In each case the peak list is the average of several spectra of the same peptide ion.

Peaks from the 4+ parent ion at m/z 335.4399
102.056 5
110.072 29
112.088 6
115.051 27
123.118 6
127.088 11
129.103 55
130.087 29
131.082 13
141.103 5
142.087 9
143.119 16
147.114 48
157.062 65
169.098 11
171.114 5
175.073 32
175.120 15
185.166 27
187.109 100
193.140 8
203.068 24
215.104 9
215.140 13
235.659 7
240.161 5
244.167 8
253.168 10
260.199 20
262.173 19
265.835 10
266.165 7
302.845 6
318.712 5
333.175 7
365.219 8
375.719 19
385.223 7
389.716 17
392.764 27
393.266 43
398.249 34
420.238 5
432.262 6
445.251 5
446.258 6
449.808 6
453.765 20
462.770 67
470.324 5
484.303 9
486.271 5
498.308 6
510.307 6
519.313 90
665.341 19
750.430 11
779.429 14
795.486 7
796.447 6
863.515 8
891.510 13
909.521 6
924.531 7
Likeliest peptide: SDVIEIREHLK, 99%
PTMs: none
Calculated monoisotopic mass: 1337.7303 Da
Stretches of unproven order: S1-D2, I6-H9
Ion assignments:
mz,ion
102.056,Imm-E
110.072,Imm-H
112.088,Imm-R-NH3
129.103,y1-H2O
130.087,y1-NH3
147.114,y1
175.073,a2
203.068,b2
260.199,y2
265.835,y6^3
266.165,y6^3 isotope
398.249,y6^2
453.765,y7-H2O^2
462.770,y7^2
510.307,y8-H2O^2
519.313,y8^2
795.486,y6
924.531,y7

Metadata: Origin (species): Escherichia coli. How were the ions fragmented? By HCD.